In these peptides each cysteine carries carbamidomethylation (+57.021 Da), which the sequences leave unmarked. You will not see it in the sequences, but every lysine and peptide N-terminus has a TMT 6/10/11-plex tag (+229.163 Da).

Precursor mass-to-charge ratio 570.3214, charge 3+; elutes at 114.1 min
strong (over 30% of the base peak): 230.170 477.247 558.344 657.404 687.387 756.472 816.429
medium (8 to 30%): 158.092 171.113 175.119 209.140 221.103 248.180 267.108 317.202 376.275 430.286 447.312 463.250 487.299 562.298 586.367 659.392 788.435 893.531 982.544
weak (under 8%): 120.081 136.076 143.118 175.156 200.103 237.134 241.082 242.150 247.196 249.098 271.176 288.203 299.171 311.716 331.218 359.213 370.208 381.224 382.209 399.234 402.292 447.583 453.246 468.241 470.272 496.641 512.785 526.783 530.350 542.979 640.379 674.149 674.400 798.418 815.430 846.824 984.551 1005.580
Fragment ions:
ion	m/z
y1 +R	175.119
y2 +L	288.203
y4 +AQ	487.299
y5 +V	586.367
y6 +A	657.404
y7 +V	756.472
y8 +H	893.531
b1 +S	317.202
b2 +L	430.286
b3 +Q	558.344
b4 +E	687.387
b5 +E	816.429
b6^2 +H	477.247
b7^2 +V	526.783
b8^2 +A	562.298
y1-NH3	158.092
y2-NH3	271.176
y3-NH3	399.234
y4-NH3	470.272
y6-NH3	640.379
b5-H2O	798.418
b6-H2O^2	468.241
a2	402.292
a3	530.350
a4	659.392
a5	788.435
int. VA-CO	143.118
int. VA	171.113
int. AQ	200.103
int. HV-CO	209.140
int. HV	237.134
int. LQ	242.150
int. EH-H2O	249.098
int. EH	267.108
int. VAQ	299.171
int. AVAQ	370.208
intact tag	230.170
Best match: SLQEEHVAVAQLR [0.99]
Mods: only the fixed ones
Precursor mass error: -2.7 ppm
Share of listed intensity explained: 81%
Bonds covered: 11 of 12
Organism: Homo sapiens
Neutral mass: 1707.942 Da
Stretches of unproven order: A10-Q11

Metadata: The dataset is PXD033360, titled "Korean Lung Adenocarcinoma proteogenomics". The sample was taken from Homo sapiens. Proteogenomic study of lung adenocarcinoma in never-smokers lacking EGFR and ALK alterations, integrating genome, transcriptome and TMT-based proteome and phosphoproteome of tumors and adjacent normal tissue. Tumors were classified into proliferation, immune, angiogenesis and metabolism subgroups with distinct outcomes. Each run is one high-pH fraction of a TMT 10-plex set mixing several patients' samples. Conditions of this sample: material: lung tissue; clinical group: never-smoker lung adenocarcinoma without EGFR or ALK alteration; extract: tryptic peptides, high-pH reversed-phase fraction, global proteome; fraction: 10. For digestion, trypsin was used. Instrument: Q Exactive; fragmentation: HCD.